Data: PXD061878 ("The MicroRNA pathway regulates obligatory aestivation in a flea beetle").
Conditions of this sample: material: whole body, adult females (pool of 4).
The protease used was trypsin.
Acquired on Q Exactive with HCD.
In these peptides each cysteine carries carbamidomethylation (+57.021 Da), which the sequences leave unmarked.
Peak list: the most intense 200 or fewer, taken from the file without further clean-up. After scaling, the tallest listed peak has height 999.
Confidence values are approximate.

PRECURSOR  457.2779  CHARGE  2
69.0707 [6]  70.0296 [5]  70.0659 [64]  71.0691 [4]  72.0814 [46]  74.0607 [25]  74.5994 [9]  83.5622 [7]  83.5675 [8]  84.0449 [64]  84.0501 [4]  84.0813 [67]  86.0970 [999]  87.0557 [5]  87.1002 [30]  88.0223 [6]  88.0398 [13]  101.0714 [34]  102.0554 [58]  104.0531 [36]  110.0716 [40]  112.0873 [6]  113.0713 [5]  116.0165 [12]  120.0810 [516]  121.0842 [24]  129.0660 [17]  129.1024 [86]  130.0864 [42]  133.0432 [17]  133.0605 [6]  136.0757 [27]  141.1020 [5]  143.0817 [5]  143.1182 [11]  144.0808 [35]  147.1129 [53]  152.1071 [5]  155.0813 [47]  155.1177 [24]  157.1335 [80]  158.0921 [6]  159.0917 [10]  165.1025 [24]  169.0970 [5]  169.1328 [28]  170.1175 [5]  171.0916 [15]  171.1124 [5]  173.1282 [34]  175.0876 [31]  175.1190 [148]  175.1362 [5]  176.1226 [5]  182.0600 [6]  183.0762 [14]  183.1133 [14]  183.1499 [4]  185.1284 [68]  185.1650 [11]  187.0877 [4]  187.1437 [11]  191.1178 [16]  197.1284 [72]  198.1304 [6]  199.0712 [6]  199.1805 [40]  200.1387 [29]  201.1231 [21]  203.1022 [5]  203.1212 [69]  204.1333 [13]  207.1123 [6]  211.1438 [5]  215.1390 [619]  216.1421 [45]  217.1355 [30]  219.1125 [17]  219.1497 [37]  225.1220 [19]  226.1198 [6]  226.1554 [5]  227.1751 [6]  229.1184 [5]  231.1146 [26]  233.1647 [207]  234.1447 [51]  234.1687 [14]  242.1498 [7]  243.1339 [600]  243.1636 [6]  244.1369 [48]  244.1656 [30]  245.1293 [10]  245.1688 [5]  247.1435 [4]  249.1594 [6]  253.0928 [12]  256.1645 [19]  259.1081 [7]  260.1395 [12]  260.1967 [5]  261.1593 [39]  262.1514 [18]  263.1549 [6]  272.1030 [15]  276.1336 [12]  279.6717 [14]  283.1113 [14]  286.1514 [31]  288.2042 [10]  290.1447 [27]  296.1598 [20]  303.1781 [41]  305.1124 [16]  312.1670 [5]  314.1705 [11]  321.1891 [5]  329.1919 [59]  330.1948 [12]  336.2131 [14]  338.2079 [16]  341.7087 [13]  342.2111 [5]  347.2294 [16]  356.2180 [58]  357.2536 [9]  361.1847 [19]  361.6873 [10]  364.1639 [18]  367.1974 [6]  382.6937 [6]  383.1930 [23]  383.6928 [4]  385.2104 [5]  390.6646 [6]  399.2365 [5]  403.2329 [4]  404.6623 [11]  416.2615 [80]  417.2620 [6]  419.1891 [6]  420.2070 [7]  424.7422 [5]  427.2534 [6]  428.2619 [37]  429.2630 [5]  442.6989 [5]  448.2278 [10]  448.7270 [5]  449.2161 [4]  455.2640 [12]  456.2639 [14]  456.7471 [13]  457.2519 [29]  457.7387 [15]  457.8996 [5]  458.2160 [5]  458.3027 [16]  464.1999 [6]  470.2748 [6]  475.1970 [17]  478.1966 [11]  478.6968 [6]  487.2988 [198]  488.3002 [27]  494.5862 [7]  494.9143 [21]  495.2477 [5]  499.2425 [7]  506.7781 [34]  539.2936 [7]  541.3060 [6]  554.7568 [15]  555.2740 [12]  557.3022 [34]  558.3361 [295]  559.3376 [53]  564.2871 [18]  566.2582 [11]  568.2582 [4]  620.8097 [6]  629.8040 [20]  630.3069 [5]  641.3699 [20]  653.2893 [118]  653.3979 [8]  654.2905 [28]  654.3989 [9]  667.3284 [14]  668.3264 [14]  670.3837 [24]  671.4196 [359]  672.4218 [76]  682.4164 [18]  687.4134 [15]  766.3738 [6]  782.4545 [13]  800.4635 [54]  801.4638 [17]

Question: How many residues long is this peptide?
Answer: The peptide is 8 residues long.

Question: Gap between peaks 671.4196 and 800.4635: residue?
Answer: The gap equals 129.0439 and corresponds to glutamate (E), which has a residue mass of 129.0426.

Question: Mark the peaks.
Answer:
y1 +R	175.1190
y2 +Q	303.1781
y3 +L	416.2615
y4 +A	487.2988
y5 +A	558.3361
y5²⁺	279.6717
y6 +L	671.4196
y6²⁺	336.2131
y7 +E	800.4635
b2 +LE	243.1339
b3 +L	356.2180
b4 +A	427.2534
y1-NH3	158.0921
y2-NH3	286.1514
y3-NH3	399.2365
y4-NH3	470.2748
y5-NH3	541.3060
y6-NH3	654.3989
y7-H2O	782.4545
b2-H2O	225.1220
b3-H2O	338.2079
a2	215.1390
AA internal	143.0817
LA-CO internal	157.1335
LA internal	185.1284
LQ internal	242.1498
LAA internal	256.1645
ELA-H2O internal	296.1598
ELA internal	314.1705
ELAA internal	385.2104
imm E-H2O	84.0449
imm L/I	86.0970
imm Q	101.0714
imm E	102.0554
imm R-NH3	112.0873
imm L/I 13C	87.1002
y1 13C	176.1226
a2 13C	216.1421
b2 13C	244.1369
y3 13C	417.2620
y4 13C	488.3002
y5 13C	559.3376
y6 13C	672.4218
y7 13C	801.4638

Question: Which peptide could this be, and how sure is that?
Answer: LELAALQR
Match probability: 0.99

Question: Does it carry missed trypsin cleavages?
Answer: None were missed.

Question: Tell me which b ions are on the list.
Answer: b2, b3 and b4.

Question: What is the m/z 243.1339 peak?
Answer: You are looking at b2 at m/z 243.1339, which corresponds to the first 2 residues (LE), charge 1+.